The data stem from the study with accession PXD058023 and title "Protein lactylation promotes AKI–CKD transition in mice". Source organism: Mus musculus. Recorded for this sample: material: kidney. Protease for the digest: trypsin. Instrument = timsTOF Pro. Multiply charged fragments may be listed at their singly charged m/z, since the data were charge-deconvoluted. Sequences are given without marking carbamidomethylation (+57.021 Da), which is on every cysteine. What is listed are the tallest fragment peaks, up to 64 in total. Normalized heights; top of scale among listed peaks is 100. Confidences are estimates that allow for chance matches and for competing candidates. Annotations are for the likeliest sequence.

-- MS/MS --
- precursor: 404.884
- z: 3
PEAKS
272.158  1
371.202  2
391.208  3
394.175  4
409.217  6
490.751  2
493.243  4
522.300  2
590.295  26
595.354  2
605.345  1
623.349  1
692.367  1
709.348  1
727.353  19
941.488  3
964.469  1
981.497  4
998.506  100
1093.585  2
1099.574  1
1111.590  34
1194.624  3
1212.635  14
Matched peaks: 272.158 is b3; 371.202 is y9(3+); 394.175 is y3; 409.217 is int GK[hydroxyisobutyryl]H; 490.751 is y8-18(2+); 493.243 is y4; 522.300 is int LGK[hydroxyisobutyryl]H; 590.295 is y5; 595.354 is a5; 623.349 is b5; 709.348 is y6-18; 727.353 is y6; 941.488 is y7; 998.506 is y8; 1093.585 is y9-18; 1111.590 is y9; 1212.635 is precursor
Suggested sequence: TLGK[hydroxyisobutyryl]HPVSCK
Certainty: fairly confident, 90%
Formula: C52H89N15O16S | Backbone bonds with an ion: 7 of 9 | Order not fixed by the main ion series: S8-K10